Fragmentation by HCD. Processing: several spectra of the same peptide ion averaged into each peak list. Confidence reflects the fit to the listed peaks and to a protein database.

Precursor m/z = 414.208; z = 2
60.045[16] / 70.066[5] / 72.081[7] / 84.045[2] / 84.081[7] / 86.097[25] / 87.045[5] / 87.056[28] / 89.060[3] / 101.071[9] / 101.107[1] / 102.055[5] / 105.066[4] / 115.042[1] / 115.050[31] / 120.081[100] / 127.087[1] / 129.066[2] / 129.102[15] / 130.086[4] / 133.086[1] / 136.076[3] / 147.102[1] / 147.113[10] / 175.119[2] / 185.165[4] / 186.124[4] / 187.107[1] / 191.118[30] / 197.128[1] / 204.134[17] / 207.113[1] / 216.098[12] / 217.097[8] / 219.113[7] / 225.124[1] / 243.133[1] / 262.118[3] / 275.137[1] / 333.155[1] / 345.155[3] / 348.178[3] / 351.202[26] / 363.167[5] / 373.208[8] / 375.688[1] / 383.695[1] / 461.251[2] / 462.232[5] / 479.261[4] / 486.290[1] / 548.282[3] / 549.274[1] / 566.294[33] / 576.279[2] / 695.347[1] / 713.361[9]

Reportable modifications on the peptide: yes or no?
Yes, list oxidation on M5.

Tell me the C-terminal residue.
Lysine [K].

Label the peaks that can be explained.
imm(S): 60.05
imm(K-17): 84.08
a1: 87.06
imm(K): 101.11
imm(F): 120.08
y1-18: 129.10
y1-17: 130.09
y1: 147.11
y2-18: 186.12
y2-17: 187.11
y2: 204.13
b2: 262.12
y5-17^2: 275.14
y3-18: 333.16
internal-SKM(ox)-18: 345.16
y6-18^2: 348.18
internal-SKM(ox): 363.17
y4-18: 461.25
y4-17: 462.23
y4: 479.26
y5-18: 548.28
y5-17: 549.27
y5: 566.29
y6-18: 695.35
y6: 713.36

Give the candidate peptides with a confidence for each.
NFSKM(ox)GK
Reliability: 99%

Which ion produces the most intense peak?
Peak m/z 120.081 -> imm(F): the immonium ion of phenylalanine.

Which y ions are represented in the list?
y1, y2, y4, y5 and y6.

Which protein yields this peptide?
ATP-dependent translocase ABCB1 (Abcb1a, P21447), residues 14 to 20; the same sequence is also encoded elsewhere (other genes: 1).

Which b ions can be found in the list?
b2.